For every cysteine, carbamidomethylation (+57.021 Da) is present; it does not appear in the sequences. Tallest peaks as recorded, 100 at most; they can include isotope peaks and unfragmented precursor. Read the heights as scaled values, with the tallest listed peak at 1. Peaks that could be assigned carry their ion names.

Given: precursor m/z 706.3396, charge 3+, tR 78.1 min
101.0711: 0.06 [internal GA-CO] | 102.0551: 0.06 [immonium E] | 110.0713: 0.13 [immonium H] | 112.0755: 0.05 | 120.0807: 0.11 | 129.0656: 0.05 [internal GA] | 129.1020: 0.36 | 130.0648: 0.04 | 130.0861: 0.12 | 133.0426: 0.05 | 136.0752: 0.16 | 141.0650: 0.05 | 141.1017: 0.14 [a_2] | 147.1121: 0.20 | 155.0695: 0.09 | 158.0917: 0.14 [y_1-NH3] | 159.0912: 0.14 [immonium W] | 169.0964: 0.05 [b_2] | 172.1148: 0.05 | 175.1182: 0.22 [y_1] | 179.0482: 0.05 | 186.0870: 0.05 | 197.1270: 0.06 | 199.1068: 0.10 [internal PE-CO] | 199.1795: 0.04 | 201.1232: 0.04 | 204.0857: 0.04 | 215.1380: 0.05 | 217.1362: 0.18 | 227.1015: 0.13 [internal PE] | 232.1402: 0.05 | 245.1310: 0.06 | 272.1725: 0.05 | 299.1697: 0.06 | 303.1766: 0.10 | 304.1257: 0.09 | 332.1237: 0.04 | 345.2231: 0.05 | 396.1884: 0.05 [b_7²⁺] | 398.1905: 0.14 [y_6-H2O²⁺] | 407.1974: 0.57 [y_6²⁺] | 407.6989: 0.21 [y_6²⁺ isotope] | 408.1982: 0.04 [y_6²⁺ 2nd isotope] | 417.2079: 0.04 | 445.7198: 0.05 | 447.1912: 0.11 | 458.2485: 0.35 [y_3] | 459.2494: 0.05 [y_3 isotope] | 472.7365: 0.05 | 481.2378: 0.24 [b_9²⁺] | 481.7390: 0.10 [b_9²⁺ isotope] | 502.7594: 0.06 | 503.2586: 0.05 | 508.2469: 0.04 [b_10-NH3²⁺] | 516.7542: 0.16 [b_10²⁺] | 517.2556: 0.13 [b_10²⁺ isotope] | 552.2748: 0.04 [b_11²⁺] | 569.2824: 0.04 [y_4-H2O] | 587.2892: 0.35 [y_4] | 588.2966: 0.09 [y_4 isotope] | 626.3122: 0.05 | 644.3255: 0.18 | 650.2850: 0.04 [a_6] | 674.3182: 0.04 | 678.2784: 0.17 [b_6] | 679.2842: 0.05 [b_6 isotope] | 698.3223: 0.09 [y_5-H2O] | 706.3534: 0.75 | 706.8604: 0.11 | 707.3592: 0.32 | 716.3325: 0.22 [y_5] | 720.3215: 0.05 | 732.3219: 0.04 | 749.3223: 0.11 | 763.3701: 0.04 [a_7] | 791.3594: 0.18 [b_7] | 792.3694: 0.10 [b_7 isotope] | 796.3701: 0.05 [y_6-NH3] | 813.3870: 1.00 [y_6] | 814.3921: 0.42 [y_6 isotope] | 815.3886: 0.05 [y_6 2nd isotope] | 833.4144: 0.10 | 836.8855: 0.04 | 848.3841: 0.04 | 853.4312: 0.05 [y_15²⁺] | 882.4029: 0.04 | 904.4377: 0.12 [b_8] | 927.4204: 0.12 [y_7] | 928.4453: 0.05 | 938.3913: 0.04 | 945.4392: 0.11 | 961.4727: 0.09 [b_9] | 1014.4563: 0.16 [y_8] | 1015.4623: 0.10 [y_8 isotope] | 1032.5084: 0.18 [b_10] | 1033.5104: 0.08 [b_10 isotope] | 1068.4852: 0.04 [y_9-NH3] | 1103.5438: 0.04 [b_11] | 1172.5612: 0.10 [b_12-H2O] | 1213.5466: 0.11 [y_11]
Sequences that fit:
1. APENEHLLGAASNPEEPWR, 0.99
PTMs: none; Molecular formula: C92H137N27O31; Theoretical neutral mass: 2115.9974 Da; Error: -0.2 ppm; Share of listed intensity explained: 61%; Cleavages seen: 14 of 18; Taxon: Homo sapiens; Stretches of unproven order: A1-P2, E3-N4, E5-H6, P17-W18

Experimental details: The sample was sourced from Homo sapiens. Digestion: trypsin. Fragmented by HCD.